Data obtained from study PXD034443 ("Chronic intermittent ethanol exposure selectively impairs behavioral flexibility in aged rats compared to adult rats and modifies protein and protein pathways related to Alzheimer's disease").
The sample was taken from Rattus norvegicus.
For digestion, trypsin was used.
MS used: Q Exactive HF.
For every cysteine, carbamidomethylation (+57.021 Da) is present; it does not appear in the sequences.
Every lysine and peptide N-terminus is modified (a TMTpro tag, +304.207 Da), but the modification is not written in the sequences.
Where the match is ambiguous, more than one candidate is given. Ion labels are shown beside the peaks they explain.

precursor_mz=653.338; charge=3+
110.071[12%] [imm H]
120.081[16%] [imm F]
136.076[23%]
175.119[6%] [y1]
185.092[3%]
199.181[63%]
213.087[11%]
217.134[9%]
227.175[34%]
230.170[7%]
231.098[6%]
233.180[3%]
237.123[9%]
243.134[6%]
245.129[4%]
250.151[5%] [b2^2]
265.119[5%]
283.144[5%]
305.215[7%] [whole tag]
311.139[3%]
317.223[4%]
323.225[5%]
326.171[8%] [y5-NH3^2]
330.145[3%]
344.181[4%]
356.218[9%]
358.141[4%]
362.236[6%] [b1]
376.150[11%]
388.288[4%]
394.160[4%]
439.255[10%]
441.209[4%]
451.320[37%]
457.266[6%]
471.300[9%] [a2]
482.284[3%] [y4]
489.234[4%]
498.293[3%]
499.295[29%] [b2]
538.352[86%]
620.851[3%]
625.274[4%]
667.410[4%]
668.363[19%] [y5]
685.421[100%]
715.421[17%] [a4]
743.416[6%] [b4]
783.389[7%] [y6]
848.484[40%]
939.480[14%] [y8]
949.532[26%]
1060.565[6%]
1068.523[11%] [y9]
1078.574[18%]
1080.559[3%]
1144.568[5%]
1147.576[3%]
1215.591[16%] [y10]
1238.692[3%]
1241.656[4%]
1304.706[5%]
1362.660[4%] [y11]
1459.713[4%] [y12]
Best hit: GHPFFEGVDWGHIR (prob. 0.99)
Mods: only the fixed ones
Theoretical neutral mass: 1956.9920 Da
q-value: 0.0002
Source protein: non-specific serine/threonine protein kinase (Stk38l, A0ABK0LVI7)
Order taken from the database: G7-V8, G11-I13